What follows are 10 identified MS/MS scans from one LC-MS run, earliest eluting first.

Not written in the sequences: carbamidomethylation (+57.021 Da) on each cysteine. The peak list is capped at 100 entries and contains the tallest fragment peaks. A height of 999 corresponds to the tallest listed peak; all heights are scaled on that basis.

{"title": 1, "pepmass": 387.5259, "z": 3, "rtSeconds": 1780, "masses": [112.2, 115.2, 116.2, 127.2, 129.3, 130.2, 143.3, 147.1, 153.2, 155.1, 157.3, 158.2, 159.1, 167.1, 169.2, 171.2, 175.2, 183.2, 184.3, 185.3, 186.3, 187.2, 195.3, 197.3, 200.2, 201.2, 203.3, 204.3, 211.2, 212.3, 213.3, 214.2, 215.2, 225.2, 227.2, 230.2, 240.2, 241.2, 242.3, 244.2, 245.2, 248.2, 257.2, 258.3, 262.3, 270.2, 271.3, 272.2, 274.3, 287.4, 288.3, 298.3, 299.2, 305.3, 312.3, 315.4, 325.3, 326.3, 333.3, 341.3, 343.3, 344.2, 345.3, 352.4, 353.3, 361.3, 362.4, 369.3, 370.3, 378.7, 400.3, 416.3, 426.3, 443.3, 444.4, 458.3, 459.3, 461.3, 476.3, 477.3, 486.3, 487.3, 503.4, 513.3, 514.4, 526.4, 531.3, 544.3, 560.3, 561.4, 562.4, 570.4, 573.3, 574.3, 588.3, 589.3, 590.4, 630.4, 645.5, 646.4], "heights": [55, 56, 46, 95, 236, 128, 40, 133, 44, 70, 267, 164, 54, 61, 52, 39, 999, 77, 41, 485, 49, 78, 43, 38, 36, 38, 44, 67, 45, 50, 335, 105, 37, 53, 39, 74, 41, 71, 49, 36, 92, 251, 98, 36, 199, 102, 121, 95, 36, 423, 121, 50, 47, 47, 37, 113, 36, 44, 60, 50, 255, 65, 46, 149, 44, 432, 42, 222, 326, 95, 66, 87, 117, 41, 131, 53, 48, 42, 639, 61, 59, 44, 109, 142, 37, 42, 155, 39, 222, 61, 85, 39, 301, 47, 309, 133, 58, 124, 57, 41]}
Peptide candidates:
  RGETSGPDVSR: very high, 99%
PTMs: none; Order not shown by the fragments: R1-T4
Matched peaks:
175.2  y1
262.3  y2
361.3  y3
476.3  y4
573.3  y5
287.4  y5^2+
630.4  y6
444.4  b4
531.3  b5
588.3  b6
245.2  y2-NH3
426.3  b4-H2O
513.3  b5-H2O
257.2  b5-H2O^2+
129.3  a1
416.3  a4
343.3  b3 or b7^2+
362.4  y3 iso1
477.3  y4 iso1
514.4  b5-H2O iso1
574.3  y5 iso1
589.3  b6 iso1

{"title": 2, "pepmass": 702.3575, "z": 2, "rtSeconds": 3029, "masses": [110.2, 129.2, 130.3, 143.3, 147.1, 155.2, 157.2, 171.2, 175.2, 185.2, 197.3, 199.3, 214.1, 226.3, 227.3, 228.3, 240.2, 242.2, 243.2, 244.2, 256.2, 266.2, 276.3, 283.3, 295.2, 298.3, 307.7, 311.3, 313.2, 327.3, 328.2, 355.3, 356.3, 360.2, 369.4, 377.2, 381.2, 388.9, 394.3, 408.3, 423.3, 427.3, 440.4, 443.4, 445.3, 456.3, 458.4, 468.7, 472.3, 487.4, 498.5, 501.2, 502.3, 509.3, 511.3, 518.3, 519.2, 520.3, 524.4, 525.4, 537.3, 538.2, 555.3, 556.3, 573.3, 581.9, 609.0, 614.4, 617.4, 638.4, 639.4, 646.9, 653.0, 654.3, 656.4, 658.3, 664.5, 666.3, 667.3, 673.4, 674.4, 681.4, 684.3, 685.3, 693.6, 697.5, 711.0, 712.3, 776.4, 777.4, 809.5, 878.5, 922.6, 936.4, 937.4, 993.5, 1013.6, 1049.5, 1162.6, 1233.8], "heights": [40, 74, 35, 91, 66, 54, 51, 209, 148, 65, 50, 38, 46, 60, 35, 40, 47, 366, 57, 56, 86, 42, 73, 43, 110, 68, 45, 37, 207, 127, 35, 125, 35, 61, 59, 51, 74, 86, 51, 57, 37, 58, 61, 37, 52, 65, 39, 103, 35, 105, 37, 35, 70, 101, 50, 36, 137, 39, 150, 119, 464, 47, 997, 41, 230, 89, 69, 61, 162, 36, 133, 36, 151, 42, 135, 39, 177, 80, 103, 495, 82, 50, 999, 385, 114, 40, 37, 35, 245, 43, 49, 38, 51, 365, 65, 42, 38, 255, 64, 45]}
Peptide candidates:
  VAALLCHDTFTR: very high, 99%
PTMs: only the fixed ones; Order not shown by the fragments: none
Matched peaks:
175.2  y1
276.3  y2
423.3  y3
524.4  y4
639.4  y5
776.4  y6
388.9  y6^2+
936.4  y7
468.7  y7^2+
1049.5  y8
1162.6  y9
581.9  y9^2+
617.4  y10^2+
653.0  y11^2+
171.2  b2
242.2  b3
355.3  b4
157.2  y1-H2O
143.3  a2
214.1  a3
327.3  a4
440.4  a5
693.6  precursor-H2O^2+
110.2  imm(H)
356.3  b4 iso1
777.4  y6 iso1
937.4  y7 iso1

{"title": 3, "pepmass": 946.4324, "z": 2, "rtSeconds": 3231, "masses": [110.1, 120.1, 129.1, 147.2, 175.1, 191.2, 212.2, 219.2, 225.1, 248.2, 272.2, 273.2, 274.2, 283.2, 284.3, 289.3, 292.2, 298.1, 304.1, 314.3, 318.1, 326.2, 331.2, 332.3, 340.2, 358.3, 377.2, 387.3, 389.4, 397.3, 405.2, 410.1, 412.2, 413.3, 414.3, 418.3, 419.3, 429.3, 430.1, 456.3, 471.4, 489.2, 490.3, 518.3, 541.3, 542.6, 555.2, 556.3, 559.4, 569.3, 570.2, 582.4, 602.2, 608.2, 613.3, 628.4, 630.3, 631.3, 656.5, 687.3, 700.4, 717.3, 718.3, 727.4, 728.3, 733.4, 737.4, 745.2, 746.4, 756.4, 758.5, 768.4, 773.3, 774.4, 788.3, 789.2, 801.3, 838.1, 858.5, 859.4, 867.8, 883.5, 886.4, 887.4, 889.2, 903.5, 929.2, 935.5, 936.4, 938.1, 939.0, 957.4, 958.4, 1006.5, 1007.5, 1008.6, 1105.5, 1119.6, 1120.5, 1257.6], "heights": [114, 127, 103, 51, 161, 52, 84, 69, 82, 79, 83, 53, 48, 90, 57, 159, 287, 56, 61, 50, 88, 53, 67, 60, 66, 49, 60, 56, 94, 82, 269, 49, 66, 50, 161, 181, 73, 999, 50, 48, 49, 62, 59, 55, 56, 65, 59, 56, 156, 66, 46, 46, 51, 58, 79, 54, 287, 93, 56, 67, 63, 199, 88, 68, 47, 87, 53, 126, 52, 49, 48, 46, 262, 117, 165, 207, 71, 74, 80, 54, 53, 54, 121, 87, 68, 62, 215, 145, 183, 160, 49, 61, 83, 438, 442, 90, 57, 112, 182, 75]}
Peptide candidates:
  FAGTGDSHIAFASPDENR: very high, 99%
PTMs: none; Order not shown by the fragments: F1-A2, G3-T4, G5-H8, P14-D15
Matched peaks:
175.1  y1
289.3  y2
418.3  y3
630.3  y5
717.3  y6
788.3  y7
935.5  y8
1006.5  y9
1119.6  y10
219.2  b2
377.2  b4
773.3  b8
886.4  b9
957.4  b10
272.2  y2-NH3
613.3  y5-NH3
191.2  a2
248.2  a3
608.2  a7
110.1  imm(H)
631.3  y5 iso1
718.3  y6 iso1
774.4  b8 iso1
887.4  b9 iso1

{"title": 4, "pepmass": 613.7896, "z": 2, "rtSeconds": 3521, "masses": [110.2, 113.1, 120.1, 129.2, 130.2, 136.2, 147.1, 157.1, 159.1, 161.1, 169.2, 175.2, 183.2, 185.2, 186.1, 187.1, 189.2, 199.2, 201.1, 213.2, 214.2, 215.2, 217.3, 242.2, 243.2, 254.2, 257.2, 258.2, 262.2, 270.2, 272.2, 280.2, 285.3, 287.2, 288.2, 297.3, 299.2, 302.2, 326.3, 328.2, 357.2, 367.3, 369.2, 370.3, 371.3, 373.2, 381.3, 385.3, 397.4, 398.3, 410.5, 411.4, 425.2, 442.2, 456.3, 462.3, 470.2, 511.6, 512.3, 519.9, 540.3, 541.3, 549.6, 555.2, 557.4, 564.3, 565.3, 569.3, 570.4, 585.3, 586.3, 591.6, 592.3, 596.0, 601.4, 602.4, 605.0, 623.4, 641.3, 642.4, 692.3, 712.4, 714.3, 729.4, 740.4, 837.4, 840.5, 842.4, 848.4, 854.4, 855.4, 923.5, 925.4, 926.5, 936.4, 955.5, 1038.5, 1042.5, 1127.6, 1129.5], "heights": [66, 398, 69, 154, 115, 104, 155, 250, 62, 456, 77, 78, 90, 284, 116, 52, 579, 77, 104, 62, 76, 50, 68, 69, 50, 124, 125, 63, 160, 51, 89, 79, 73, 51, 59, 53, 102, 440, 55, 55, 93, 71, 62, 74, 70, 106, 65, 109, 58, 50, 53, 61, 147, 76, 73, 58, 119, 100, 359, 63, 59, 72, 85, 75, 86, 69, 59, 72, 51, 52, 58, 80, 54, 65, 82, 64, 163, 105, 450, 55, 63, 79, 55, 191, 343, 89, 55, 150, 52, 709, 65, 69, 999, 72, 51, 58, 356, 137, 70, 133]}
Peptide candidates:
  GMLANVESYDK: very high, 99%
PTMs: none; Order not shown by the fragments: none
Matched peaks:
147.1  y1
262.2  y2
425.2  y3
512.3  y4
641.3  y5
740.4  y6
854.4  y7
925.4  y8
1038.5  y9
585.3  y10^2+
189.2  b2
302.2  b3
373.2  b4
586.3  b6
129.2  y1-H2O
837.4  y7-NH3
470.2  b5-NH3
569.3  b6-NH3
161.1  a2
605.0  precursor-H2O^2+
136.2  imm(Y)
642.4  y5 iso1
855.4  y7 iso1
926.5  y8 iso1

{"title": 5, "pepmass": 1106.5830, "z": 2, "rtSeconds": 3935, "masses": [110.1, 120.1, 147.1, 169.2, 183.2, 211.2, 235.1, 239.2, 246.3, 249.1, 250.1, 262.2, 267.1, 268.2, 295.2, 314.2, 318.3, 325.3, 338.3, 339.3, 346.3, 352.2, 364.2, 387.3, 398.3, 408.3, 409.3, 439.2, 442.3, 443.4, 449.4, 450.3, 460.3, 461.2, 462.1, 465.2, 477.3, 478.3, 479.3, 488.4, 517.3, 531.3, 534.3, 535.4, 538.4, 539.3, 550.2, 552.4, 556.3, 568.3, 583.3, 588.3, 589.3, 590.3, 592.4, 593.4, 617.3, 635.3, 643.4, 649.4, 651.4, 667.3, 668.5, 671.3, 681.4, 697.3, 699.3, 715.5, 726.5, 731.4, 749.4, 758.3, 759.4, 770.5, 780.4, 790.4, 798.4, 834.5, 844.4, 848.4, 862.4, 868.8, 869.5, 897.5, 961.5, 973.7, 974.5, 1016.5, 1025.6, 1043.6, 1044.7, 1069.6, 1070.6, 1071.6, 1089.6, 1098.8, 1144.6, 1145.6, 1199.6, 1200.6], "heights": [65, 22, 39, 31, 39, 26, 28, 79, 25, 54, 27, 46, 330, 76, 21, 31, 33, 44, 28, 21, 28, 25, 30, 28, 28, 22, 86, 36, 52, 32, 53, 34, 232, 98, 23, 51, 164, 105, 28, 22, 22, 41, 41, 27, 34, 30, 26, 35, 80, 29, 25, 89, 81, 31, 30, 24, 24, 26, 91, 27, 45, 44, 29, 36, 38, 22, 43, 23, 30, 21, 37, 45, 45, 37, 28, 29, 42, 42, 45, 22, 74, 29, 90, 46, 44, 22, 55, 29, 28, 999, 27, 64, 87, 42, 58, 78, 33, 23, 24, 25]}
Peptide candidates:
  HEPIPVQNVEPTLGIGAPTDK: very high, 99%
PTMs: none; Order not shown by the fragments: H1-E2, P5-E10, P11-L13, G14-I15, P18-T19
Matched peaks:
147.1  y1
262.2  y2
460.3  y4
531.3  y5
588.3  y6
758.3  y8
1069.6  y11
267.1  b2
364.2  b3
477.3  b4
249.1  b2-H2O
556.3  b5-H2O
897.5  b8-H2O
461.2  y4 iso1

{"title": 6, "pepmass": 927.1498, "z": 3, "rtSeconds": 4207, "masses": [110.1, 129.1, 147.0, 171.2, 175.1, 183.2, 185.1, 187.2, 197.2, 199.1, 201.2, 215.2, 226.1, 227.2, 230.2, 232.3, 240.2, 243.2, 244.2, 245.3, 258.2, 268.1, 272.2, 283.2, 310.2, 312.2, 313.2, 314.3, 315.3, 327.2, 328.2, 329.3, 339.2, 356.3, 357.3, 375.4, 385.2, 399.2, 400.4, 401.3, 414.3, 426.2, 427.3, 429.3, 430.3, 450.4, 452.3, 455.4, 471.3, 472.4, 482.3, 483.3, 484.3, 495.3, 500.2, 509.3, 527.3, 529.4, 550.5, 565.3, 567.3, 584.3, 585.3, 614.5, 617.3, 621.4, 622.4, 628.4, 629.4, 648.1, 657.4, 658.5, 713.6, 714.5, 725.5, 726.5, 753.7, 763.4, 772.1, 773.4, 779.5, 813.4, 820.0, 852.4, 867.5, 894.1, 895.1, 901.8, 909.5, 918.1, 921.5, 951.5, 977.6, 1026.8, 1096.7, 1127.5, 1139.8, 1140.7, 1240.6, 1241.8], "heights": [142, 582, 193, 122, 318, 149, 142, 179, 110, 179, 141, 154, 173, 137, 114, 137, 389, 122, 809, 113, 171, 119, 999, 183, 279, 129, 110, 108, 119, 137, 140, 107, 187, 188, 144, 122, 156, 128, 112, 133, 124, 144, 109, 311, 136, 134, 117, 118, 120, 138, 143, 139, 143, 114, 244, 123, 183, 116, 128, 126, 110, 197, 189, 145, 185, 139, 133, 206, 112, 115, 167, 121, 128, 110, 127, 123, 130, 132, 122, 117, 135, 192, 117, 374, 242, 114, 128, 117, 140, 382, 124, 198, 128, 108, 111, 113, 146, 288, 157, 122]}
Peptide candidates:
  EKGYTSLVVVPVGHHSVEDFNAGLPK: very high, 99%
PTMs: none; Order not shown by the fragments: E1-K2, Y4-L7, P11-A22, G23-L24
Matched peaks:
147.0  y1
244.2  y2
414.3  y4
852.4  y16^2+
258.2  b2
315.3  b3
779.5  b7
977.6  b9
129.1  y1-H2O
339.2  y3-H2O
230.2  a2
921.5  precursor-H2O^3+
110.1  imm(H)

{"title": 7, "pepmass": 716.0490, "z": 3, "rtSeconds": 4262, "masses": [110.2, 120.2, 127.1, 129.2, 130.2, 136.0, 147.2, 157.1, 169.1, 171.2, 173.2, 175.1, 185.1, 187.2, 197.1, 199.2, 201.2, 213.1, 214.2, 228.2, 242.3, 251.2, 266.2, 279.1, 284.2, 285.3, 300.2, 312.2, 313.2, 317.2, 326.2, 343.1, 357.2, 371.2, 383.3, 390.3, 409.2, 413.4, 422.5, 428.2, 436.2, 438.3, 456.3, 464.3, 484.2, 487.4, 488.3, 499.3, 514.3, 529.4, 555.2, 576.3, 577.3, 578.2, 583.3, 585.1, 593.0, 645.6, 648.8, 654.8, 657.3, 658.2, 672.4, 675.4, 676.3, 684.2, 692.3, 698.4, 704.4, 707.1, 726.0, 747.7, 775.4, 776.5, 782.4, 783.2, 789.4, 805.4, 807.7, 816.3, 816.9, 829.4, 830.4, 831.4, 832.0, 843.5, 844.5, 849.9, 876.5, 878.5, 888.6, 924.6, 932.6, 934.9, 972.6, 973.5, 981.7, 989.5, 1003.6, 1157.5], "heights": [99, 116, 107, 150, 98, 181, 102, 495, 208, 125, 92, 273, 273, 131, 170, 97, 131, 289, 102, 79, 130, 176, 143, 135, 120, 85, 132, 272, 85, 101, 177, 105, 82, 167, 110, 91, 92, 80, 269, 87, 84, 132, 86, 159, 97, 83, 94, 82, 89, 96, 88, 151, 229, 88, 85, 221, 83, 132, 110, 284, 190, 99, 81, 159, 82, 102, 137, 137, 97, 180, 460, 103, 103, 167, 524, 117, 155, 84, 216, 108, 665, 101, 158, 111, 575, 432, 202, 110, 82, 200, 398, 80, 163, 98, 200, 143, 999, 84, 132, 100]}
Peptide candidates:
  ALGELVLHRPSSGSFVSYAR: very high, 99%
PTMs: none; Order not shown by the fragments: A1-L2, G3-E4, P10-G13, S14-F15, V16-S17, Y18-A19
Matched peaks:
175.1  y1
409.2  y3
829.4  y7
1157.5  y11
657.3  y12^2+
726.0  y13^2+
782.4  y14^2+
832.0  y15^2+
888.6  y16^2+
981.7  y18^2+
185.1  b2
371.2  b4
484.2  b5
583.3  b6
989.5  b9
776.5  b15^2+
228.2  y2-H2O
577.3  y5-H2O
816.9  b16-H2O^2+
157.1  a2 or y1-H2O
972.6  b9-NH3 or y18-H2O^2+
110.2  imm(H)
120.2  imm(F)
136.0  imm(Y)
578.2  y5-H2O iso1

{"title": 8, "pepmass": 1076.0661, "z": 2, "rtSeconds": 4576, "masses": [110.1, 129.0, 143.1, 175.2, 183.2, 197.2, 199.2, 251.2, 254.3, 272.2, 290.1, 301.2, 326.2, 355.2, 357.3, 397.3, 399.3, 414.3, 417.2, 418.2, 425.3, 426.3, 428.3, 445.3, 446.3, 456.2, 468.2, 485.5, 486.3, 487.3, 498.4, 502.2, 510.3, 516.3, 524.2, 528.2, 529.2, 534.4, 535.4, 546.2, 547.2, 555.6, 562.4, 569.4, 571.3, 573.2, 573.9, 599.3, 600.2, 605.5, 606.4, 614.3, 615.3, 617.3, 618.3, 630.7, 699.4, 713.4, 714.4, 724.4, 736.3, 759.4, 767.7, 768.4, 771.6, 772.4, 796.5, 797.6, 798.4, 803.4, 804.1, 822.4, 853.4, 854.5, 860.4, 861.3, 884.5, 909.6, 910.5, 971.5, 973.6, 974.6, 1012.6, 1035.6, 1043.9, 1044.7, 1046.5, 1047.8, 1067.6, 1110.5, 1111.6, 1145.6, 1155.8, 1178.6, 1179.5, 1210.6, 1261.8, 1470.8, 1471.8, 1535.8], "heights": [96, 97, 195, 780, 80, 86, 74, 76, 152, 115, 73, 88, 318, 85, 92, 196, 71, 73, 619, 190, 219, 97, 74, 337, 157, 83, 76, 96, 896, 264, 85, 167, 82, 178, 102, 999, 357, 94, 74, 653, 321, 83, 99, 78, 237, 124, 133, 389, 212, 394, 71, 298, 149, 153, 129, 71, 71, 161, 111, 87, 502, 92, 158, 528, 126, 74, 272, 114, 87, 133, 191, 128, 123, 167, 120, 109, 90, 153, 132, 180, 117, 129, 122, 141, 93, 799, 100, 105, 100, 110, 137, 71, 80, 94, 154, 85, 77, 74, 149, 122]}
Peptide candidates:
  [-17.0265]-QYGITAPIDVHLM[+15.9949]VKPVDR: very high, 99%
PTMs: cyclisation to pyroglutamate on the N-terminus and oxidation on M13; Order not shown by the fragments: Q1-I4, P7-D9, P16-V17
Matched peaks:
175.2  y1
290.1  y2
486.3  y4
614.3  y5
713.4  y6
860.4  y7
973.6  y8
1110.5  y9
605.5  y10^2+
768.4  y13^2+
803.4  y14^2+
445.3  b4
546.2  b5
617.3  b6
1178.6  b11
468.2  y4-H2O
428.3  b4-NH3
528.2  b5-H2O
599.3  b6-H2O
417.2  a4
110.1  imm(H)
487.3  y4 iso1
529.2  b5-H2O iso1
615.3  y5 iso1

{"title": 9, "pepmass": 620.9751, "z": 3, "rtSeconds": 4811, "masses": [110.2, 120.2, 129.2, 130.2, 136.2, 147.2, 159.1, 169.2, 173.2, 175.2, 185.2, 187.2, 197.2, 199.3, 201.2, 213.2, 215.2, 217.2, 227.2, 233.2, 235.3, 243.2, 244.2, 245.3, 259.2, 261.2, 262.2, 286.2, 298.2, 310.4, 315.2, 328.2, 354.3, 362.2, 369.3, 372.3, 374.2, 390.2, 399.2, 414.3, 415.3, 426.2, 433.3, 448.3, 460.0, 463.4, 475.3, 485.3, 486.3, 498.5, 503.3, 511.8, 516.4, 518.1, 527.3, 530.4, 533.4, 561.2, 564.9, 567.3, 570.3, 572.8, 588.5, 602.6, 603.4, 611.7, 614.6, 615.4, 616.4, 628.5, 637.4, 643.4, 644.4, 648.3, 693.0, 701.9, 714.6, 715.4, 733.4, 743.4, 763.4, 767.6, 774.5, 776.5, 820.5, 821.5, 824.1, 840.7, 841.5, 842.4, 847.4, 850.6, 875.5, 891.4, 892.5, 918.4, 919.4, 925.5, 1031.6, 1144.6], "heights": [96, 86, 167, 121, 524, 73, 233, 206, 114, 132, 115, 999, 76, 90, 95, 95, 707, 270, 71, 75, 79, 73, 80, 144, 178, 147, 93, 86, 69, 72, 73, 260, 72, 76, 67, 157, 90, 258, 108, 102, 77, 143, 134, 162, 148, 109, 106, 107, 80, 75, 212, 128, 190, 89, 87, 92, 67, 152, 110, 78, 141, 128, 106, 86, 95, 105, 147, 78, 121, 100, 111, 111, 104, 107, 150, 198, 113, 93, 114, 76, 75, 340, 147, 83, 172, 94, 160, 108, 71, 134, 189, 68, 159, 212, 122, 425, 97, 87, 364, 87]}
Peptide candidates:
  DVLMEEIIANYHANTK: high, 95%
PTMs: none; Order not shown by the fragments: D1-V2, N14-T15
Matched peaks:
147.2  y1
362.2  y3
433.3  y4
570.3  y5
733.4  y6
847.4  y7
918.4  y8
460.0  y8^2+
1031.6  y9
516.4  y9^2+
1144.6  y10
572.8  y10^2+
701.9  y12^2+
767.6  y13^2+
824.1  y14^2+
215.2  b2
328.2  b3
564.9  b10^2+
197.2  b2-H2O
925.5  b8-H2O
463.4  b8-H2O^2+
187.2  a2
637.4  y11^2+ or b11-H2O^2+
110.2  imm(H)
136.2  imm(Y)
919.4  y8 iso1

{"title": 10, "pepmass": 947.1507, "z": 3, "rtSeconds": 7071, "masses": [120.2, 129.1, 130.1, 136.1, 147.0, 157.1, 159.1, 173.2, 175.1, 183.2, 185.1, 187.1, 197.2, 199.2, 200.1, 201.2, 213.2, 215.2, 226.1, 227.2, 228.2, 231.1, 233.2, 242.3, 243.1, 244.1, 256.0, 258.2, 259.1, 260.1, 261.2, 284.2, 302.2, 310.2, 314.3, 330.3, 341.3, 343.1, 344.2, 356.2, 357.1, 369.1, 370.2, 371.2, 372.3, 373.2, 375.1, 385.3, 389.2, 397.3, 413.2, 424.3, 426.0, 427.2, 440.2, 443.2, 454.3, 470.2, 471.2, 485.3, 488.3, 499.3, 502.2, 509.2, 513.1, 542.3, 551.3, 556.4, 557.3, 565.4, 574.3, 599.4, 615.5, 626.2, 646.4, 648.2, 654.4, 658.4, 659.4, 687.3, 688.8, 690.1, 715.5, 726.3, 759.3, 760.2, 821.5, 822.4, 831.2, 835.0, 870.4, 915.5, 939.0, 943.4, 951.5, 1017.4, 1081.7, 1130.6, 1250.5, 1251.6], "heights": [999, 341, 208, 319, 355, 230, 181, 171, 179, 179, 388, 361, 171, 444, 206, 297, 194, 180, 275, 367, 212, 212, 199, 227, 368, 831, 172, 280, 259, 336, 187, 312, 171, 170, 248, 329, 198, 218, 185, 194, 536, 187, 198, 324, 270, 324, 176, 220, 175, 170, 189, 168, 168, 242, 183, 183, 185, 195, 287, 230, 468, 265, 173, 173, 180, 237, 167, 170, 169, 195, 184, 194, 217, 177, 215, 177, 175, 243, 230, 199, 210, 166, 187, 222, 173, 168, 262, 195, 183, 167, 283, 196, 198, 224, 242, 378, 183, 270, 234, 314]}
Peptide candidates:
  LAGEPSGQEFLVFTLGNEEYGIDILK: high, 90%
PTMs: none; Order not shown by the fragments: L1-A2, G3-E4, P5-L15, G16-E19, G21-I22
Matched peaks:
147.0  y1
260.1  y2
373.2  y3
187.1  y3^2+
488.3  y4
658.4  y6
821.5  y7
1250.5  y11
185.1  b2
371.2  b4
129.1  y1-H2O
243.1  y2-NH3
356.2  y3-NH3
470.2  y4-H2O
471.2  y4-NH3
343.1  a4
440.2  a5
120.2  imm(F)
136.1  imm(Y)

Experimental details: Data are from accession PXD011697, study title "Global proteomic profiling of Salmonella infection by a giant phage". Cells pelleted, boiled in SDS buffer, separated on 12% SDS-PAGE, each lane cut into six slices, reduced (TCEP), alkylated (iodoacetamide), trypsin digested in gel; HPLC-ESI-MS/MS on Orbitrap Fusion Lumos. Experimental condition: organism: Salmonella enterica serovar Typhimurium; material: cells; medium: M9CA medium with glucose. Protein cleavage by trypsin. Tandem mass spectra were obtained on Orbitrap Fusion Lumos. MS2 resolution: low (0.5 m/z tolerance).